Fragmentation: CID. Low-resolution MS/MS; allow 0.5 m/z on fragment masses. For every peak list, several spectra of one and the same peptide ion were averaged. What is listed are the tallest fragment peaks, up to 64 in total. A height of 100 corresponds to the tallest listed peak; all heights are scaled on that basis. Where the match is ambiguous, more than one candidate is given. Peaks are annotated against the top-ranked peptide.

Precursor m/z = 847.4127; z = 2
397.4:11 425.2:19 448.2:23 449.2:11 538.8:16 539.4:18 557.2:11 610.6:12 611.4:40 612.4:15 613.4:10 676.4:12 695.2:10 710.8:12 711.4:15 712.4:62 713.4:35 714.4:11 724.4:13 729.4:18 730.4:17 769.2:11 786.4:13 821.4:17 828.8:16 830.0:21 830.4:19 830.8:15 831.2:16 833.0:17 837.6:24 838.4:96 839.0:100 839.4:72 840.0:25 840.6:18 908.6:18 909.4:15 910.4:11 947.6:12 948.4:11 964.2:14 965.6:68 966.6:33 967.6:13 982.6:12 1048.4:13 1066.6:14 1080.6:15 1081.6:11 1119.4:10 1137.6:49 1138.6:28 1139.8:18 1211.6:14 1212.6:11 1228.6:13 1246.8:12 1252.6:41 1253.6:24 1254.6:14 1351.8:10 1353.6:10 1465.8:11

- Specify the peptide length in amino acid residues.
  A total of 15 residues.

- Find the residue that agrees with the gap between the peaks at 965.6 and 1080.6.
  The spacing comes out at 115.0. That corresponds to aspartate (D), residue mass 115.0.

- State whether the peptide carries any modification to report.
  Nope.

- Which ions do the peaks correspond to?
  b4-NH3 (425.2) | y3 (448.2) | b5-H2O (539.4) | b5 (557.2) | y4 (611.4) | y4 isotope (612.4) | y12^2 (676.4) | b7-H2O (711.4) | y5 (712.4) | y5 isotope (713.4) | b7 (729.4) | b8 (786.4) | p-H2O^2 (838.4) | y7 (908.6) | y8 (965.6) | y8 isotope (966.6) | b10 (982.6) | b11-NH3 (1066.6) | y9 (1080.6) | y9 isotope (1081.6) | y10 (1137.6) | y10 isotope (1138.6) | b12-H2O (1228.6) | b12 (1246.8) | y11 (1252.6) | y11 isotope (1253.6) | y12 (1351.8)

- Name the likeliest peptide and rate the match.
  #1 QTLVDGDGPVTYWSR, probability 99%

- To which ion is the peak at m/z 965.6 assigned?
  m/z 965.6, ion y8, the last 8 residues (GPVTYWSR), charge 1+.

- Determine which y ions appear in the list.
  y3, y4, y5, y7, y8, y9, y10, y11 and y12.

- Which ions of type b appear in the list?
  b5, b7, b8, b10 and b12.